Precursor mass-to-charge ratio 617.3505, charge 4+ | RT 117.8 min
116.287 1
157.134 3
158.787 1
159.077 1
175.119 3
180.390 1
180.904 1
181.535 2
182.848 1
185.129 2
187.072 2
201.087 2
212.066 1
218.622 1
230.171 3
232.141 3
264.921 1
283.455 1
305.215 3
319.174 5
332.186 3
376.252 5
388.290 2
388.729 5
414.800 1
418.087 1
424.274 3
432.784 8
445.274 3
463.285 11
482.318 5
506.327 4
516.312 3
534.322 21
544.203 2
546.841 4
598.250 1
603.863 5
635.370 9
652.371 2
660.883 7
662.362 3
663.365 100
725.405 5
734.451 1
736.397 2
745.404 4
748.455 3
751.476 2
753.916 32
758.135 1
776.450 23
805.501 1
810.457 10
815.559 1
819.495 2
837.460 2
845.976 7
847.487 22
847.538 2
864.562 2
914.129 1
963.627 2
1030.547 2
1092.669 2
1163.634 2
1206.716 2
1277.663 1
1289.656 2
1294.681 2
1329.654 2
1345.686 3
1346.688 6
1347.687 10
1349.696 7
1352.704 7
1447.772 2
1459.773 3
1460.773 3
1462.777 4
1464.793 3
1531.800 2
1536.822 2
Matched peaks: y1 at 175.119, y2 at 232.141, y3 at 319.174, y4 at 751.476, y5 at 864.562, y5^2+ at 432.784, y6 at 963.627, y6^2+ at 482.318, y7 at 1092.669, y7^2+ at 546.841, y8 at 1206.716, y8^2+ at 603.863, y9^2+ at 660.883, y10^2+ at 725.405, y11^2+ at 753.916, y12^2+ at 810.457, y13^2+ at 845.976, b1 at 376.252, b2 at 463.285, b3 at 534.322, b4 at 663.365, b5 at 776.450, b6 at 847.487, y4-NH3 at 734.451, y5-NH3 at 847.538, y5-NH3^2+ at 424.274, y9-NH3^2+ at 652.371, y11-NH3^2+ at 745.404, y13-NH3^2+ at 837.460, b2-H2O at 445.274, b3-H2O at 516.312, a3 at 506.327, a4 at 635.370, a5 at 748.455, a6 at 819.495, LA-CO internal at 157.134, SA internal at 159.077, LA internal at 185.129, GE internal at 187.072, AE internal at 201.087, intact tag at 305.215
Best candidate: [+304.2071]-ASAELALGENNEVLK[+304.2071]SGR [firm, 99%]
Modified residues: a TMTpro tag on the N-terminus and a TMTpro tag on K15
Calculated mass: 2465.3735 Da
Precursor error: -0.2 ppm
Share of listed intensity explained: 76%
Backbone bonds with an ion: 17 of 17
From protein: Aspartate aminotransferase, mitochondrial (Got2, P05202)
Taxon: Mus musculus

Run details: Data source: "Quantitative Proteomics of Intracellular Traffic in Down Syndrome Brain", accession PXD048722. The sample was sourced from Mus musculus. Protease: trypsin. Recorded on Orbitrap Fusion.